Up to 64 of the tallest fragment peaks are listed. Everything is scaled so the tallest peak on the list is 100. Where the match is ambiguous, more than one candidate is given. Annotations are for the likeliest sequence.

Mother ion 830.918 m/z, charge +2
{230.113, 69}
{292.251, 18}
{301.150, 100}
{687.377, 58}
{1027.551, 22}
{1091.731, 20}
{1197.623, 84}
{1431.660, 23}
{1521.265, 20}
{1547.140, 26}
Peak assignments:
687.377: y7
1197.623: y11
230.113: b2 +TQ
301.150: b3 +A
Putative peptide: TQAYPDQK[Acetyl]PGTSGLR (prob. 90%)
PTMs: acetylation on K8
Share of listed intensity explained: 71%
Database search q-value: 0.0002
Protein match: Phosphoglucomutase-1 (Pgm1, Q9D0F9)
Taxon: Mus musculus

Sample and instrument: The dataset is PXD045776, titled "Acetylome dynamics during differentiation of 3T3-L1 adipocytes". The origin of the sample is Mus musculus. Sample conditions: strain: 3T3-L1; material: differentiating adipocyte cells; extract: acetyl-lysine peptide immunoaffinity enrichment. Proteins were cut into peptides with trypsin. For these measurements the instrument was Q Exactive HF.